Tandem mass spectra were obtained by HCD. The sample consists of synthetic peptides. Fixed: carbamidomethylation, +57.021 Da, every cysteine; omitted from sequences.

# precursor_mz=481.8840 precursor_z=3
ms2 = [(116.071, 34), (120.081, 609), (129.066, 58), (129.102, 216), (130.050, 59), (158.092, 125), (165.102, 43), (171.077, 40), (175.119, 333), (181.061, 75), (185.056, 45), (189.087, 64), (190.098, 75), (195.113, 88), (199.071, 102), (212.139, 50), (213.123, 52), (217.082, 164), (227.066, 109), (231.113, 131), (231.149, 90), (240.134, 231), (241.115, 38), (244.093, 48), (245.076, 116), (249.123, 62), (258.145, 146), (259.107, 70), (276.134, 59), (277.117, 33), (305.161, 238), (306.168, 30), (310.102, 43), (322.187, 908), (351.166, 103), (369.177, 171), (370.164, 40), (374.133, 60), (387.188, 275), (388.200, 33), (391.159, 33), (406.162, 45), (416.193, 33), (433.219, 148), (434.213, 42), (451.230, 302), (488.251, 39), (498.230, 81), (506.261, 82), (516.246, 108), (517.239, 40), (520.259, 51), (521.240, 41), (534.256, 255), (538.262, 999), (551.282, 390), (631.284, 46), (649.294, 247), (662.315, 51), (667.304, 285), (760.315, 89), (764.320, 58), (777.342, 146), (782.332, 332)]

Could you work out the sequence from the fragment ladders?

The precursor ion at m/z 481.8840 carries charge 3+, so its neutral mass is 1442.630 Da.

From the C-terminus, the y series, with water plus one proton (19.018) as its origin:
y1 175.119: +156.101 = R
y2 322.187: +147.068 = F
y3 451.230: +129.043 = E
y4 538.262: +87.032 = S
y5 667.304: +129.042 = E
y6 782.332: +115.028 = D
Gap between the last y ion and the whole peptide (MH+): 661.31 = a gap, not read here

For the b series, read from the N-terminus and start from a proton (1.007):
b2 258.145: +257.138 = tentatively E + K, or R + T, order unknown
b3 387.188: +129.043 = E
b4 534.256: +147.068 = F
b5 662.315: +128.059 = Q
b6 777.342: +115.027 = D

Partial sequence: (257.138 Da)EFQDESEFR.

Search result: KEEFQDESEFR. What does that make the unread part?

KE accounts for the 257.138 gap (calc. 257.138).
Its calculated mass is 1442.631 Da, and the precursor gives 1442.630.

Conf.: 0.99
Fragment matches: 538.262 (y4) | 322.187 (y2) | 120.081 (imm(F)) | 175.119 (y1) | 782.332 (y6) | 451.230 (y3) | 667.304 (y5) | 387.188 (b3) | 534.256 (b4) | 649.294 (y5-H2O) | 305.161 (y2-NH3) | 240.134 (b2-H2O) | 369.177 (b3-H2O) | 217.082 (int(ES)) | 433.219 (y3-H2O) | 777.342 (b6) | 258.145 (b2) | 158.092 (y1-NH3) | 245.076 (int(DE)) | 227.066 (int(DE-H2O)) | 516.246 (b4-H2O) | 199.071 (int(ES-H2O)) | 760.315 (b6-NH3) | 506.261 (a4) | 259.107 (int(EF-H2O)) | 189.087 (int(ES-CO)) | 249.123 (int(EF-CO)) | 276.134 (int(FQ)) | 764.320 (y6-H2O) | 662.315 (b5) | 244.093 (int(QD)) | 406.162 (int(EEF)) | 521.240 (y4-NH3) | 370.164 (b3-NH3) | 241.115 (b2-NH3) | 391.159 (int(FQD)) | 277.117 (int(EF))